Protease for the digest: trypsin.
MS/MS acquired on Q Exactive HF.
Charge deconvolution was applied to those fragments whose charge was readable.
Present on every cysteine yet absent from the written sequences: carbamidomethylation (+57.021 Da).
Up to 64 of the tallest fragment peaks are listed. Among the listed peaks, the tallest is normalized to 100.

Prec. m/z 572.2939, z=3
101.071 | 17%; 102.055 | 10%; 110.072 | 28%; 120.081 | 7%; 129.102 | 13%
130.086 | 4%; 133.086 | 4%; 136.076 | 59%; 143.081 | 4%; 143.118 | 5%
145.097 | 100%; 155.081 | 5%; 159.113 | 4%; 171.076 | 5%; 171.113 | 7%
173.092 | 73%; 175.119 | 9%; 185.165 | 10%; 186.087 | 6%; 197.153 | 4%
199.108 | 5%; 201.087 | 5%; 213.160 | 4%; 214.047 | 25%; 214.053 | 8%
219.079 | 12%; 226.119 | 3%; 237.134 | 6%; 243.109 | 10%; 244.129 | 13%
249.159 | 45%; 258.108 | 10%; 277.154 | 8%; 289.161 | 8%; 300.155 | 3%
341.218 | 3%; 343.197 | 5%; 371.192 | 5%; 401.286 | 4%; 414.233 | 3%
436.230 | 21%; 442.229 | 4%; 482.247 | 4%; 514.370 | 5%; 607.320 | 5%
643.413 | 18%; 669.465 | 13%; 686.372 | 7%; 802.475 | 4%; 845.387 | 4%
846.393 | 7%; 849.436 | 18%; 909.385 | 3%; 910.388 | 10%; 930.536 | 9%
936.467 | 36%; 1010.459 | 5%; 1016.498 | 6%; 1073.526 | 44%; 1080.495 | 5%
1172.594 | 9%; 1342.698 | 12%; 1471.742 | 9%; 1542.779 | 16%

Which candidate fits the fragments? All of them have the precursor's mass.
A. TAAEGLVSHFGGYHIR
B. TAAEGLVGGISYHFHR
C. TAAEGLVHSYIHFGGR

Final answer: C, TAAEGLVHSYIHFGGR.

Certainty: very high, 99%
Fragment assignments: 145.097 a2, 173.092 b2, 136.076 immonium Y, 249.159 int. YI-CO, 1073.526 y9, 936.467 y8, 110.072 immonium H, 436.230 y4, 849.436 y7, 1542.779 y14, 244.129 b3, 1342.698 y12, 102.055 immonium E, 185.165 int. LV-CO, 258.108 int. AEG, 1471.742 y13, 1172.594 y10, 175.119 y1, 277.154 int. YI, 289.161 y3, 171.113 int. GL, 686.372 y6, 120.081 immonium F, 237.134 int. VH, 371.192 int. AEGL, 201.087 int. AE, 143.118 int. GL-CO, 155.081 b2-H2O, 213.160 int. LV, 143.081 int. AA, 226.119 b3-H2O, 300.155 int. EGL